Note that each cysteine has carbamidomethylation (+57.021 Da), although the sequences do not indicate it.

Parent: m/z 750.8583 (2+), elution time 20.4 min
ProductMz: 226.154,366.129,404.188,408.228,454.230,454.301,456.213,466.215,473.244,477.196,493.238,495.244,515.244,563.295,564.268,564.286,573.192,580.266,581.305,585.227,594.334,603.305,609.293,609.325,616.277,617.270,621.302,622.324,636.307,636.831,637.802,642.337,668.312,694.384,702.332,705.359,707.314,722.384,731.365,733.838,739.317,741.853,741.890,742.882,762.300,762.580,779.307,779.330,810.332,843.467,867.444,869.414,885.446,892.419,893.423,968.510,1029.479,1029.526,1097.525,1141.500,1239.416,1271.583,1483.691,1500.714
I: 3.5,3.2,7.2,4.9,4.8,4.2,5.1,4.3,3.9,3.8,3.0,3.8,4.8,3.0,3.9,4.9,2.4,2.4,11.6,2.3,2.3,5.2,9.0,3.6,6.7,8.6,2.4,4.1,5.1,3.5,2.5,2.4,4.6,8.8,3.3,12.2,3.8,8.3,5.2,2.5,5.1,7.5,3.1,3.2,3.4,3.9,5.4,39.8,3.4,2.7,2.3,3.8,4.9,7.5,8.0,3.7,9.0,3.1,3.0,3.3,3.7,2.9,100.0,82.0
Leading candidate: QTLEHIYPDNDR (confidence 0.99)
Molecular formula: C64H97N19O23
Monoisotopic mass: 1499.7005 Da
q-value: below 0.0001
Taxon: Brucella abortus
Neutral mass: 1499.702 Da
Interpreted peaks: 404.19 [y3], 454.23 [b4-H2O], 515.24 [y8^2], 581.31 [a5], 609.29 [b5], 616.28 [y5], 636.31 [y10^2], 694.38 [a6], 705.36 [b6-NH3], 722.38 [b6], 741.85 [p-H2O^2], 762.30 [y6-NH3], 779.33 [y6], 867.44 [b7-H2O], 885.45 [b7], 892.42 [y7], 893.42 [y7 M+1], 1029.48 [y8], 1097.53 [b9], 1141.50 [y9-NH3], 1271.58 [y10], 1500.71 [p]

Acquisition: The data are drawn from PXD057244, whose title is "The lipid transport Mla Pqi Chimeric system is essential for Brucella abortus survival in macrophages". The analysed material came from Brucella abortus. Cells lysed with DDM buffer and sonicated; avidin blocking; MpcA-StrepTag affinity purification on MagStrep XT beads; FASP tryptic digestion; LC-MS/MS on a timsTOF Pro. Sample conditions: material: cell lysate; extract: Strep-tag affinity pull-down of MpcA (MagStrep XT beads). For digestion, trypsin was used. Note that the instrument was timsTOF Pro.